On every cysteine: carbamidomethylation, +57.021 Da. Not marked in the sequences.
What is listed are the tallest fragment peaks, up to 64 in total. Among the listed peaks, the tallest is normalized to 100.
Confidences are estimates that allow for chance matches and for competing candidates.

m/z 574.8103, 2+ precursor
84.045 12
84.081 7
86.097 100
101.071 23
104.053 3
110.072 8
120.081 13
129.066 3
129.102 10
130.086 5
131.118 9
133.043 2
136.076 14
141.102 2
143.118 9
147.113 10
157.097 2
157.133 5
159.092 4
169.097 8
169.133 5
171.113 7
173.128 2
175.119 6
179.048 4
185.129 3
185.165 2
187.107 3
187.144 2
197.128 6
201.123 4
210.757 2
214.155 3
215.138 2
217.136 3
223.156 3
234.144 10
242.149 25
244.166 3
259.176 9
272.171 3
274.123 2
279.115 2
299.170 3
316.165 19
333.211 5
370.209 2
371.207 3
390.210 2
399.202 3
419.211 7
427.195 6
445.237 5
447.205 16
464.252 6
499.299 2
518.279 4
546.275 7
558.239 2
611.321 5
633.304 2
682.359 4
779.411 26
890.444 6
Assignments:
- immonium Q-NH3, 84.045
- immonium K-NH3, 84.081
- immonium L/I, 86.097
- a2, 101.071
- immonium M, 104.053
- immonium F, 120.081
- b2, 129.066
- y1-H2O, 129.102
- y1-NH3, 130.086
- internal PA-CO, 141.102
- internal GL-CO, 143.118
- y1, 147.113
- internal PA, 169.097
- internal GL, 171.113
- internal VS, 187.107
- a3, 214.155
- y2, 234.144
- b3, 242.149
- internal FM, 279.115
- internal GLQ, 299.170
- internal PAF, 316.165
- y3, 333.211
- b4, 370.209
- y7(2+), 390.210
- y8-H2O(2+), 445.237
- internal PAFM, 447.205
- y4, 464.252
- internal PAFMV, 546.275
- y5, 611.321
- internal PAFMVS, 633.304
- y6, 682.359
- y7, 779.411
- y8-NH3, 890.444
Top hit: AGLQPAFMVSK [99%]
Modified residues: none | Molecular formula: C52H85N13O14S | Precursor mass error: +0.1 ppm | Share of listed intensity explained: 73% | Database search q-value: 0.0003 | Residues the ladder does not order: A1-G2

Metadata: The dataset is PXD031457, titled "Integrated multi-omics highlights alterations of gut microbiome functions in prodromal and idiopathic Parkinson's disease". The sample: organism: human gut metagenome; material: feces. The digest was prepared with trypsin. Spectra were acquired on Q Exactive HF.